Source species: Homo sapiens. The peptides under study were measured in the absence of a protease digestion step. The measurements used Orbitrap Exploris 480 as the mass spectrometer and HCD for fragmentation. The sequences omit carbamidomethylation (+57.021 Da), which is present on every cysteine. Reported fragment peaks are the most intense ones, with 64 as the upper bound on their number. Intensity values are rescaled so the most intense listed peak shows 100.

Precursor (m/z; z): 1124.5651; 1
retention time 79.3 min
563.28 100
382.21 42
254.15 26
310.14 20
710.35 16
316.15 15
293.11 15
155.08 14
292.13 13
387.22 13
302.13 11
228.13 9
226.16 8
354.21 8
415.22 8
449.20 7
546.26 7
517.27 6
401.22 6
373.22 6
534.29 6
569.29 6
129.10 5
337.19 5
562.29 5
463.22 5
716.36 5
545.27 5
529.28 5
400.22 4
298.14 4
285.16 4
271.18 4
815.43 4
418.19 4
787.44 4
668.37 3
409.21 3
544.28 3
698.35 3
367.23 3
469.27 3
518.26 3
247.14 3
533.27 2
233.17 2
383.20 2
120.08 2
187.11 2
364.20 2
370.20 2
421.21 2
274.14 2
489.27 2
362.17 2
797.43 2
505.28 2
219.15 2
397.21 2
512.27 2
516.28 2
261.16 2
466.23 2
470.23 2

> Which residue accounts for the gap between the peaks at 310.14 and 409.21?
The gap is 99.07, which matches valine (V), residue mass 99.07.

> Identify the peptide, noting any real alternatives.
- LSDVFPGVQY: secure, 99%

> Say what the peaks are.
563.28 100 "y_5"
382.21 42 "int(PGVQ)"
254.15 26 "int(PGV)"
310.14 20 "y_2"
710.35 16 "y_6"
316.15 15 "b_3"
293.11 15 "?"
155.08 14 "?"
292.13 13 "y_2-H2O"
387.22 13 "a_4"
302.13 11 "int(SDV)"
228.13 9 "?"
226.16 8 "?"
354.21 8 "?"
415.22 8 "b_4"
449.20 7 "int(SDVF)"
546.26 7 "y_5-NH3"
517.27 6 "?"
401.22 6 "int(VFPG)"
373.22 6 "?"
534.29 6 "a_5"
569.29 6 "?"
129.10 5 "?"
337.19 5 "?"
562.29 5 "b_5"
463.22 5 "?"
716.36 5 "b_7"
545.27 5 "?"
529.28 5 "?"
400.22 4 "?"
298.14 4 "?"
285.16 4 "int(GVQ)"
271.18 4 "?"
815.43 4 "b_8"
418.19 4 "?"
787.44 4 "a_8"
668.37 3 "?"
409.21 3 "y_3"
544.28 3 "b_5-H2O"
698.35 3 "b_7-H2O"
367.23 3 "?"
469.27 3 "?"
518.26 3 "?"
247.14 3 "?"
533.27 2 "?"
233.17 2 "?"
383.20 2 "?"
120.08 2 "immonium F"
187.11 2 "?"
364.20 2 "?"
370.20 2 "?"
421.21 2 "?"
274.14 2 "?"
489.27 2 "?"
362.17 2 "int(DVF)"
797.43 2 "?"
505.28 2 "?"
219.15 2 "?"
397.21 2 "?"
512.27 2 "?"
516.28 2 "?"
261.16 2 "?"
466.23 2 "y_4"
470.23 2 "?"

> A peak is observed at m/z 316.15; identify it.
What appears at m/z 316.15 is b_3, namely the first 3 residues (LSD), charge 1+.

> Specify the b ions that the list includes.
b3, b4, b5, b7 and b8.

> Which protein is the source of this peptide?
Cytoplasmic dynein 1 heavy chain 1 (DYNC1H1, Q14204), residues 2161 to 2170.